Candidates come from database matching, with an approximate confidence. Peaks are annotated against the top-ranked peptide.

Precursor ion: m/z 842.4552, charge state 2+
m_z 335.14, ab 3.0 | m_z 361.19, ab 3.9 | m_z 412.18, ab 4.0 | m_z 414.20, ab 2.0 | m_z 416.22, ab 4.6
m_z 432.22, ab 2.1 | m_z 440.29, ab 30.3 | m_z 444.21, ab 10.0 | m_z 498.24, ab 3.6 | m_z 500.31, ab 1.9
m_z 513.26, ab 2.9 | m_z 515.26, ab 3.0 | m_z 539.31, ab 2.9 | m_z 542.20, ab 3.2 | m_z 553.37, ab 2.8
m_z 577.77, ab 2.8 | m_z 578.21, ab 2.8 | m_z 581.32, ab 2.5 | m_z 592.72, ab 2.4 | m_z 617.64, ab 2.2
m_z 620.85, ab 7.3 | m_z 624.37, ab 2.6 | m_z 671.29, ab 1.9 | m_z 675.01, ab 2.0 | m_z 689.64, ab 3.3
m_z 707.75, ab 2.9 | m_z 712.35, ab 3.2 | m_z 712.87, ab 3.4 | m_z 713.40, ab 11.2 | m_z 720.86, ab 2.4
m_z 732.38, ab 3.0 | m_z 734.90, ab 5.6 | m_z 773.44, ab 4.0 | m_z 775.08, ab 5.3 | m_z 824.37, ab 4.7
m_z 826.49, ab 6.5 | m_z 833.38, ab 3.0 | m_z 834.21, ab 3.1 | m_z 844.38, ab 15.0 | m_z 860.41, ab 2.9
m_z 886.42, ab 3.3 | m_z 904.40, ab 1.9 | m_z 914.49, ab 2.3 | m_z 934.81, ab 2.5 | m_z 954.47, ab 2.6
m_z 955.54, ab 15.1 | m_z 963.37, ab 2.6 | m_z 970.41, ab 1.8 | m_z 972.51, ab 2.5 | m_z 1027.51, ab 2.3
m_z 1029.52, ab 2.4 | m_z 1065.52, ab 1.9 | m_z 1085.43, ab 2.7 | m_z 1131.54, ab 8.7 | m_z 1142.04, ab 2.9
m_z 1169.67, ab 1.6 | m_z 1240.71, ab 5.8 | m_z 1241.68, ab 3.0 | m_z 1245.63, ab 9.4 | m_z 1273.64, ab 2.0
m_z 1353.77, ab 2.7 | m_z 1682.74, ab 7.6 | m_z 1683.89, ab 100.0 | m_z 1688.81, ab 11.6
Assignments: 440.29 -> y_4+, 553.37 -> y_5+ +L, 713.40 -> y_6+ +C(cam), 826.49 -> y_7+ +L, 955.54 -> y_8+ +E, 1169.67 -> y_9+ +K(hib), 1240.71 -> y_10+ +A, 620.85 -> y_10++, 1353.77 -> y_11+ +I, 734.90 -> y_12++ +D, 444.21 -> b_4+, 1131.54 -> b_9+, 712.35 -> b_6-NH3+, 954.47 -> b_8-NH3+, 1683.89 -> parent+
Best hit: NTDIAK(hib)ELC(cam)LPPVK
Estimated confidence: 0.90
Modified residues: hydroxyisobutyrylation on K6 and carbamidomethylation on C9; Formula: C74H126N18O24S; Calculated monoisotopic mass: 1682.8913 Da; Intensity explained: 55%; Bonds covered: 9 of 13; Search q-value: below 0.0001; Observed mass: 1682.896 Da; Order not fixed by the main ion series: N1-T2, P11-K14

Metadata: Sample organism: Mus musculus. Experimental condition: material: kidney. Proteolytic enzyme: trypsin. Data were collected on timsTOF Pro. Note that fragments of known charge are reported as if singly charged.